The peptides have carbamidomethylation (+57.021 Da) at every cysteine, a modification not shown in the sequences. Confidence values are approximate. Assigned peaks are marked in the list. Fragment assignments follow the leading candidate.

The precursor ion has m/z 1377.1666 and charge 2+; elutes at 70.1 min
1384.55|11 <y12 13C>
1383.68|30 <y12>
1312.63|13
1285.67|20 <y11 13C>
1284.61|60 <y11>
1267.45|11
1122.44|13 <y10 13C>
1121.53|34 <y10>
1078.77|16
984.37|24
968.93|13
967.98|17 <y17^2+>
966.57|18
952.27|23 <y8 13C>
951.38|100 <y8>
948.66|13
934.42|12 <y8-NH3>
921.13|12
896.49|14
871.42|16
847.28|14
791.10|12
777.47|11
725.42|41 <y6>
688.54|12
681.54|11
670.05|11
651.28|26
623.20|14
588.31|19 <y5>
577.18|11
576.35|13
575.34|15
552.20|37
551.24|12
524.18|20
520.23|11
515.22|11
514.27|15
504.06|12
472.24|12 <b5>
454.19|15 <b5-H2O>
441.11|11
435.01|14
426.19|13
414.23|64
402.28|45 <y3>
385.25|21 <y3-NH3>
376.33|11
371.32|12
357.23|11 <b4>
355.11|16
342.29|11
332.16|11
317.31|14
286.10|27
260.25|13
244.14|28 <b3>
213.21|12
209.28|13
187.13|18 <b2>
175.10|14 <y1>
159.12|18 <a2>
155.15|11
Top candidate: SVGLDFSLPGMEHVYGIPEHADNLR, probability 99%
Mods: none; Elemental formula: C122H185N33O38S; Calculated mass: 2752.3279 Da; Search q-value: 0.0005; Protein match: Neutral alpha-glucosidase AB (GANAB, Q14697); Location: 243-267; Protein's organism: Homo sapiens; Order not shown by the fragments: S1-V2, F6-L8, P9-H13, G16-I17, P18-E19, A21-D22, N23-L24

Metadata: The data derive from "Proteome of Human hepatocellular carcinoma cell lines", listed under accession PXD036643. Taxon: Homo sapiens. Proteomic profiling of nine commonly used hepatocellular carcinoma cell lines, with each cell line's digest fractionated by high-pH reversed-phase chromatography into six fractions and analysed by data-dependent LC-MS/MS. The aim is a proteome overview of the cell lines and a spectral library for DIA quantification. The runs here are the six fractions of one replicate of the HCCLM3 cell line. Sample details: run type: fraction series; strain: HCCLM3; material: cultured cells; health: hepatocellular carcinoma; medium: DMEM with 10% fetal bovine serum; extract: whole-cell lysate tryptic peptides, high-pH reversed-phase fractionated; fraction: 6. Enzyme: trypsin. Instrument: Q Exactive HF (fragmentation by HCD). Fragments were measured at unit resolution, so match them within 0.5 m/z.